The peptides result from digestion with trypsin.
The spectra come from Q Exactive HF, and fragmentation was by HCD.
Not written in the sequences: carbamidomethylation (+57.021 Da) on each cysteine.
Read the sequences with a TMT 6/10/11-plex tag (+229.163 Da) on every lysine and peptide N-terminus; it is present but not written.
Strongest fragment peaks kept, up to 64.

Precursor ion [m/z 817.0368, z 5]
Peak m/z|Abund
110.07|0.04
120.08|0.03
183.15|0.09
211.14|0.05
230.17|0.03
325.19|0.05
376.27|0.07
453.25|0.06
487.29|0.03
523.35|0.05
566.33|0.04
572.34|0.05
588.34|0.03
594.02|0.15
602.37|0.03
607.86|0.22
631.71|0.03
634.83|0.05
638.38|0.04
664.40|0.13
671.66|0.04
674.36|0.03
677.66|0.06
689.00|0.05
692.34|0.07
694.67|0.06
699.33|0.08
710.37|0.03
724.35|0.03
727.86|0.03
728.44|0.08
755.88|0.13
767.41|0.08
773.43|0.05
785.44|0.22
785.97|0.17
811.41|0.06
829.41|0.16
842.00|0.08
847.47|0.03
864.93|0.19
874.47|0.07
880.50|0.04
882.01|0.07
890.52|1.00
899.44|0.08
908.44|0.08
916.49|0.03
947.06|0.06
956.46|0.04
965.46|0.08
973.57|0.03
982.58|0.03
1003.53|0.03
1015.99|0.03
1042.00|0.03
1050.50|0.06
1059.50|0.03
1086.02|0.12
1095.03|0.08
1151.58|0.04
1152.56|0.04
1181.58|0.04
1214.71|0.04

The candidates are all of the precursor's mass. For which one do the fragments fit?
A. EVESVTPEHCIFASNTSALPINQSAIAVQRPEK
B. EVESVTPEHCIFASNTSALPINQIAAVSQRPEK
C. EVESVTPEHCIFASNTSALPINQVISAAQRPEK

The answer is B.

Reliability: 99%
Matched peaks: 376.27 is y1+, 602.37 is y3+, 973.57 is y6+, 487.29 is y6++, 572.34 is y8++, 1214.71 is y9+, 607.86 is y9++, 664.40 is y10++, 785.44 is y12++, 890.52 is y14++, 594.02 is y14+++, 947.06 is y15++, 631.71 is y15+++, 982.58 is y16++, 674.36 is b4+, 773.43 is b5+, 874.47 is b6+, 699.33 is b10++, 755.88 is b11++, 829.41 is b12++, 864.93 is b13++, 908.44 is b14++, 965.46 is b15++, 1015.99 is b16++, 1059.50 is b17++, 1095.03 is b18++, 882.01 is y14-NH3++, 899.44 is b14-H2O++, 956.46 is b15-H2O++, 1050.50 is b17-H2O++, 1086.02 is b18-H2O++, 183.15 is int(LP-CO), 211.14 is int(LP), 325.19 is int(PIN), 453.25 is int(PINQ), 566.33 is int(PINQI), 110.07 is immonium H, 120.08 is immonium F, 230.17 is tag ion